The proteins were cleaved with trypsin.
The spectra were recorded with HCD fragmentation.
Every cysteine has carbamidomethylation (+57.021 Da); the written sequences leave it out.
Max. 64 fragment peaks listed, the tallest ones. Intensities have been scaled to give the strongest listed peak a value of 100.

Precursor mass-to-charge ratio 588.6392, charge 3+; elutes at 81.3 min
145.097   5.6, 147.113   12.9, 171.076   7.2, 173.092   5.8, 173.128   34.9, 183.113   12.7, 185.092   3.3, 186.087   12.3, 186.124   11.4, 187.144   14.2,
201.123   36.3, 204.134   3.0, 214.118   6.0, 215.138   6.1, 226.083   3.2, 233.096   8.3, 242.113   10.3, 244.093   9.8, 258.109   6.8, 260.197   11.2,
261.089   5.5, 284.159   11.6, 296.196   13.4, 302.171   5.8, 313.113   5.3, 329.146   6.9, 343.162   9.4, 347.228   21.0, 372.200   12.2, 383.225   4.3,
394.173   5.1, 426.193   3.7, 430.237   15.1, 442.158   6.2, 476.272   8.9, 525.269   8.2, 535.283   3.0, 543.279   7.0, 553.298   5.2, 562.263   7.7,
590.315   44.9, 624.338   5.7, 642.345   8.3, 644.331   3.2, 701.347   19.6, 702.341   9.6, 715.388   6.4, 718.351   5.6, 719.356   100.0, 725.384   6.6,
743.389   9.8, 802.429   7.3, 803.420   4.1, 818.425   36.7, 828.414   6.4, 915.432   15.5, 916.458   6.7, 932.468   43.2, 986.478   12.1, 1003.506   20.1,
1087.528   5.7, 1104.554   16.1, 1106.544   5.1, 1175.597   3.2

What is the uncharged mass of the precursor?
The value is 1762.896 Da, the product of (m/z − 1.00728) and 3.

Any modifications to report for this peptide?
No, there is none to report.

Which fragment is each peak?
y1	147.113
y2	260.197
y3	347.228
y4	476.272
y5	590.315
y6	719.356
y7	818.425
y8	932.468
y9	1003.506
y10	1104.554
y11	1175.597
b2	201.123
y6-18	701.347
y9-17	986.478
y10-17	1087.528
b2-18	183.113
b3-18	296.196
b4-18	383.225
b7-18	642.345
b8-18	743.389
a2	173.128
int AT-28	145.097
int AT	173.092
int AN	186.087
int NV-28	186.124
int TL-28	187.144
int NV	214.118
int TL	215.138
int EN-18	226.083
int EN	244.093
int TLS-18	284.159
int TLS	302.171
int NVE	343.162

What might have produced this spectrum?
VTLSTSATANVENESLK (prob. 99%)

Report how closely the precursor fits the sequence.
m/z (calc) = 588.6389; error = +0.5 ppm.